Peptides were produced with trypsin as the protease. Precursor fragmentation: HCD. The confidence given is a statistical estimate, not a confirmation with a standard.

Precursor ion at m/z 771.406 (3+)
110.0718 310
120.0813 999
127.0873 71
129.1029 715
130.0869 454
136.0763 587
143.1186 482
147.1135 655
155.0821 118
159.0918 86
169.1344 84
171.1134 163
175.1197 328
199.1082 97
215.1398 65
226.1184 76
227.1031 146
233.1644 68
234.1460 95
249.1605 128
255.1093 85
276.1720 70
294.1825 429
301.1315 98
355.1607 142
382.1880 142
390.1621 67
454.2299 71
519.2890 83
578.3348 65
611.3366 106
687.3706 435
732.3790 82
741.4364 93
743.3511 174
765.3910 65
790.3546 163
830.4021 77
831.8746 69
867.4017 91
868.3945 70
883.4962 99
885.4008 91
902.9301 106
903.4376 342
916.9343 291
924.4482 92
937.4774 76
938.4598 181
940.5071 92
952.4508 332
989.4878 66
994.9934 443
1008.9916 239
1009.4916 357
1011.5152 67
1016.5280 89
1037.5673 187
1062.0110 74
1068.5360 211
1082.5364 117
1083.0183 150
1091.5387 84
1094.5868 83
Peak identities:
120.0813,imm. F
129.1029,y1-H2O
147.1135,y1
136.0763,imm. Y
130.0869,y1-NH3
687.3706,y6
294.1825,int. PVP
903.4376,b7
110.0718,imm. H
1037.5673,y10
790.3546,b6
883.4962,y8
301.1315,b2
234.1460,y2
940.5071,y9
1016.5280,b8
1094.5868,y11
519.2890,y10++
454.2299,int. PQLD
Sequences that fit:
1) YHNVEFLITTGPGPVPQLDSK	secure, 99%
PTMs: none | Formula: C106H162N26O32 | Monoisotopic mass: 2311.1848 Da | Explained intensity: 49% | Bonds covered: 11 of 20 | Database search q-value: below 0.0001 | Neutral mass: 2311.196 Da | Order not shown by the fragments: Y1-H2, N3-F6, P14-V15, P16-D19